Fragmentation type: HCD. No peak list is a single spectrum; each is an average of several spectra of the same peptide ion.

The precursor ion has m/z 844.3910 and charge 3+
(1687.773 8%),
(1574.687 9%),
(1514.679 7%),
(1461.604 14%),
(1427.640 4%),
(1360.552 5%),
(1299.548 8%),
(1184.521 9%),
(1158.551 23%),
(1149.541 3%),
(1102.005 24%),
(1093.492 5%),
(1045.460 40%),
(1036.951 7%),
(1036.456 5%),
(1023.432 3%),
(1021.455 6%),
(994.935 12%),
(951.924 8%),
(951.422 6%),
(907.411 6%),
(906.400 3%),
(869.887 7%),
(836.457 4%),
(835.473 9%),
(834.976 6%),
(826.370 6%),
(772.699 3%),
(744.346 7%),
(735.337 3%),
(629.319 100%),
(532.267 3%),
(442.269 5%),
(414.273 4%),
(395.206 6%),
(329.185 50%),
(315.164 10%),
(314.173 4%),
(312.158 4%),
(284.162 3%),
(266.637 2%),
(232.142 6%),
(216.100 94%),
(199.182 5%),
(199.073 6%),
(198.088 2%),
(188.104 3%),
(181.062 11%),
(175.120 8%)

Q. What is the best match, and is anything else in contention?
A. SQLITSYSHSKDYNYDPHYGR, probability 0.99

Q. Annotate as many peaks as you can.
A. 175.120 = y(1); 188.104 = a(2); 198.088 = b(2)-18; 199.073 = b(2)-17; 216.100 = b(2); 232.142 = y(2); 266.637 = y(4)^2; 312.158 = b(3)-17; 315.164 = y(5)^2; 329.185 = b(3); 395.206 = y(3); 414.273 = a(4); 442.269 = b(4); 532.267 = y(4); 629.319 = y(5); 744.346 = y(6); 772.699 = y(19)^3; 826.370 = y(13)^2; 869.887 = y(14)^2; 907.411 = y(7); 951.422 = y(15)^2; 951.924 = y(15)^2 iso1; 994.935 = y(16)^2; 1021.455 = y(8); 1036.456 = y(17)-18^2; 1036.951 = y(17)-17^2; 1045.460 = y(17)^2; 1093.492 = y(18)-17^2; 1102.005 = y(18)^2; 1149.541 = y(19)-18^2; 1158.551 = y(19)^2; 1184.521 = y(9); 1299.548 = y(10); 1427.640 = y(11); 1514.679 = y(12)